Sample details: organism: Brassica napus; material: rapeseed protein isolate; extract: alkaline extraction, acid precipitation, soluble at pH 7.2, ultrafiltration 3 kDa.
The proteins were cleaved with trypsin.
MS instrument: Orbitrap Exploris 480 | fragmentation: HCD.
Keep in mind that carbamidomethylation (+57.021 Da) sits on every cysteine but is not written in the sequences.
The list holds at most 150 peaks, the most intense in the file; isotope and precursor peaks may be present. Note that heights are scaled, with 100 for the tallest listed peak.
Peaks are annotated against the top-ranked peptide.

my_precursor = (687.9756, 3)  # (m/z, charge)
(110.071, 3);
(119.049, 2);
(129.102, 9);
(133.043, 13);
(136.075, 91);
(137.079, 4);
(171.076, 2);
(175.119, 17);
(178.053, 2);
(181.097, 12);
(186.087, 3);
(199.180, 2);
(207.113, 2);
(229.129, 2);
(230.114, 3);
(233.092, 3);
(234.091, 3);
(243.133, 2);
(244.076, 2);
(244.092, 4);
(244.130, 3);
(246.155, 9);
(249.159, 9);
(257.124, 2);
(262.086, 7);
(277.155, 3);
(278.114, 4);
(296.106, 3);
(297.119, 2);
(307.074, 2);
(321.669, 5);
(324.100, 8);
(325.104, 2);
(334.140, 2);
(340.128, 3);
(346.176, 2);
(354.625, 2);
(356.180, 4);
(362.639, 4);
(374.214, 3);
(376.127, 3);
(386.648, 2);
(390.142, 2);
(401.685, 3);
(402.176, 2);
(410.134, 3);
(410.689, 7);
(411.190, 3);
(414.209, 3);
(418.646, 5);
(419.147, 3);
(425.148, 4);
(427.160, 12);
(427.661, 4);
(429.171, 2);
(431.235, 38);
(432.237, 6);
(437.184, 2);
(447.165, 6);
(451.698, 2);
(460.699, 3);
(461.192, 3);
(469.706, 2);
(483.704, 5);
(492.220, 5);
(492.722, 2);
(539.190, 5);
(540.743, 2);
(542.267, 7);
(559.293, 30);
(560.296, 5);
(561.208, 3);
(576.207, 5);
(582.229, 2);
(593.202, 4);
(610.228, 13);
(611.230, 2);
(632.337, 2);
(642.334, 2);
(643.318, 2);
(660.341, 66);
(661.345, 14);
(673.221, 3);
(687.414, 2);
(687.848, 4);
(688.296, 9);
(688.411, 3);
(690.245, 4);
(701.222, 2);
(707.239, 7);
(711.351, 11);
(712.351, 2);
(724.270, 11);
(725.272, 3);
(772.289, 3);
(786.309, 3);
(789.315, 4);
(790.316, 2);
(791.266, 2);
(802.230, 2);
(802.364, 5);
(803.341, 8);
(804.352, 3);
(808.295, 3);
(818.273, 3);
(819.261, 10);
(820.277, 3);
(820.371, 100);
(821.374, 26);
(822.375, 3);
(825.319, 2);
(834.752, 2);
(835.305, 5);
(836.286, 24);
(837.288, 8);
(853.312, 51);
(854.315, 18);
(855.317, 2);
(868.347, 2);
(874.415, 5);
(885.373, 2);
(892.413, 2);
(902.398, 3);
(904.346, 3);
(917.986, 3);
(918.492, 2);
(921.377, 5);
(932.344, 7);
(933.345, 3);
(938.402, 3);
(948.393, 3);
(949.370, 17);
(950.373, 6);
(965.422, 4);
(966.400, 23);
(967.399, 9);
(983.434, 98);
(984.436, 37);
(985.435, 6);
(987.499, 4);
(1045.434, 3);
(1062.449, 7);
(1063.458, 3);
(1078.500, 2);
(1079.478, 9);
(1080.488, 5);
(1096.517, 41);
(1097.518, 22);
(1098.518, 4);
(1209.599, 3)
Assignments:
mz,ion
820.371,y7
983.434,y8
136.075,Imm-Y
660.341,y6
853.312,b7
1096.517,y9
431.235,y4
984.436,y8 M+1
559.293,y5
821.374,y7 M+1
836.286,b7-NH3
966.400,b8
1097.518,y9 M+1
854.315,b7 M+1
949.370,b8-NH3
175.119,y1
661.345,y6 M+1
610.228,b5
133.043,Imm-C(cam)
724.270,b6
246.155,y2
249.159,int(LY-CO)
1079.478,b9
967.399,b8 M+1
803.341,y7-NH3
324.100,int(YC)
837.288,b7-NH3 M+1
262.086,int(NM[Oxidation])
410.689,y7++
707.239,b6-NH3
1062.449,b9-NH3
542.267,y5-NH3
447.165,int(NM[Oxidation]NA)
950.373,b8-NH3 M+1
432.237,y4 M+1
985.435,y8 M+2
802.364,y7-H2O
539.190,b4
835.305,b7-H2O
560.296,y5 M+1
321.669,y6-H2O++
483.704,y8-NH3++
492.220,y8++
1080.488,b9 M+1
137.079,Imm-Y M+1
425.148,b3
789.315,b7-CH4SO
965.422,y8-H2O
593.202,b5-NH3
244.092,int(NE)
1098.518,y9 M+2
278.114,b2
277.155,int(LY)
822.375,y7 M+2
1209.599,y10
186.087,int(NA)
938.402,a8
374.214,y3
1063.458,b9-NH3 M+1
948.393,b8-H2O
230.114,int(TQ)
401.685,y7-H2O++
414.209,y4-NH3
376.127,int(NM[Oxidation]N)
411.190,y7++ M+1
725.272,b6 M+1
234.091,int(NM[Oxidation]-CO)
296.106,int(YC-CO)
902.398,b8-CH4SO
229.129,y2-NH3
1078.500,y9-H2O
642.334,y6-H2O
402.176,y7-NH3++
429.171,int(NANE)
643.318,y6-NH3
492.722,y8++ M+1
855.317,b7 M+2
437.184,int(LYC)
390.142,int(CTQ)
790.316,b7-CH4SO M+1
257.124,int(GQA)
243.133,int(EI)
582.229,a5
611.230,b5 M+1
825.319,a7
325.104,int(YC) M+1
Possible identities:
1. YNM[Oxidation]NANEILYCTQGQAR, 0.99
Share of listed intensity explained: 82% | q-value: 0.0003 | Stretches of unproven order: Y1-N2